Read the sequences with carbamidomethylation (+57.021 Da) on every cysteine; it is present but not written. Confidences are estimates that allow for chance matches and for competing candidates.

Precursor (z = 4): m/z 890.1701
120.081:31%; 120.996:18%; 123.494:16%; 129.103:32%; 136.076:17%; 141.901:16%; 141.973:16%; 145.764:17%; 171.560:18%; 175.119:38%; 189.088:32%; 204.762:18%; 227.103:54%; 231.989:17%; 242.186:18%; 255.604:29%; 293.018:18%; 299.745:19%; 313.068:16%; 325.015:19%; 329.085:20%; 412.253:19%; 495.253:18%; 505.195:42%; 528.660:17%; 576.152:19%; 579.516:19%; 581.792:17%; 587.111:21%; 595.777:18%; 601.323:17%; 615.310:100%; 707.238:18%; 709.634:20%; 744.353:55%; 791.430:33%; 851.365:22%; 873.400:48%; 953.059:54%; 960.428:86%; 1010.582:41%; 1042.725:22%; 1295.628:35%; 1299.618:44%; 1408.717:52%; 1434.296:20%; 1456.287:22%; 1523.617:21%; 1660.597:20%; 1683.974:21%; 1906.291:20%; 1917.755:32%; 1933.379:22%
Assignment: KLKYEEPEYDIPAFGFDSEPELSEEPVEDR, 90%
Formula: C160H233N35O57
Monoisotopic mass: 3556.6410 Da
Error: +2.9 ppm
Cleavages seen: 10 of 29
Organism: Homo sapiens
Measured neutral mass: 3556.651 Da
Labelled peaks:
120.081:31% (imm F); 120.996:18% (?); 123.494:16% (?); 129.103:32% (?); 136.076:17% (imm Y); 141.901:16% (?); 141.973:16% (?); 145.764:17% (?); 171.560:18% (?); 175.119:38% (y1); 189.088:32% (?); 204.762:18% (?); 227.103:54% (?); 231.989:17% (?); 242.186:18% (b2); 255.604:29% (?); 293.018:18% (?); 299.745:19% (?); 313.068:16% (?); 325.015:19% (?); 329.085:20% (?); 412.253:19% (?); 495.253:18% (?); 505.195:42% (int PEYD); 528.660:17% (?); 576.152:19% (?); 579.516:19% (?); 581.792:17% (b9-H2O(2+)); 587.111:21% (?); 595.777:18% (?); 601.323:17% (?); 615.310:100% (y5); 707.238:18% (?); 709.634:20% (?); 744.353:55% (y6); 791.430:33% (b6); 851.365:22% (?); 873.400:48% (y7); 953.059:54% (?); 960.428:86% (y8); 1010.582:41% (?); 1042.725:22% (?); 1295.628:35% (b10); 1299.618:44% (y11); 1408.717:52% (b11); 1434.296:20% (?); 1456.287:22% (?); 1523.617:21% (?); 1660.597:20% (?); 1683.974:21% (?); 1906.291:20% (?); 1917.755:32% (?); 1933.379:22% (?)

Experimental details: The sample material stems from Homo sapiens. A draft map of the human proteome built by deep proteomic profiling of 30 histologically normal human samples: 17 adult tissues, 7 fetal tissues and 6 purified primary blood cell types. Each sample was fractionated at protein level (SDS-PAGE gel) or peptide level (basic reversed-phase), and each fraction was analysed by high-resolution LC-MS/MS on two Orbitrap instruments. Digestion protease: trypsin. The technique used to fragment the peptides was HCD.